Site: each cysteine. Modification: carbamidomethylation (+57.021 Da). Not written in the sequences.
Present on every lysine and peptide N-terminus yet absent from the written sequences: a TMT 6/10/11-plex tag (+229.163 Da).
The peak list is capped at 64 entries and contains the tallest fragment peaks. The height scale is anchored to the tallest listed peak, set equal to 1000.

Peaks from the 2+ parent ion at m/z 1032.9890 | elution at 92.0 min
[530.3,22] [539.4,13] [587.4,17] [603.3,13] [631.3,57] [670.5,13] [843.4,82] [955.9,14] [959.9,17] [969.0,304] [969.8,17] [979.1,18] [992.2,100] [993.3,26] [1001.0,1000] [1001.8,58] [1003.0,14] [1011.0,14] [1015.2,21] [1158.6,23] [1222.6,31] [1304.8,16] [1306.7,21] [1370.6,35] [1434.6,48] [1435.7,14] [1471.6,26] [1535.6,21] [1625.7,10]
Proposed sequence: NSVTPDM(ox)M(ox)EEMYK, 65%; or NSVTPDMM(ox)EEM(ox)YK, 10%; or NSVTPDM(ox)MEEM(ox)YK, 10%
The doubt is over which residue is modified.
Organism: Homo sapiens
Explained peaks, assuming the first: 843.4 = b6, 631.3 = b4, 1434.6 = y9, 1222.6 = y7, 530.3 = b3, 1535.6 = y10, 1435.7 = y9 13C, 539.4 = y2

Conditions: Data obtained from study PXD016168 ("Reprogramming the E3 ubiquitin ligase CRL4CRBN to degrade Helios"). The origin of the sample is Homo sapiens. Conditions of this sample: run type: fraction series; strain: Jurkat; material: cells; health: T-cell acute lymphoblastic leukemia cell line; time: 4 hours; tmt channels: vehicle (DMSO) x3, ALV1 1 µM, ALV2 1 µM; fraction: 7. The protease here was trypsin. Tandem mass spectra were obtained on Orbitrap Fusion Lumos by means of CID fragmentation. The fragment scans are low resolution (about ±0.5 m/z).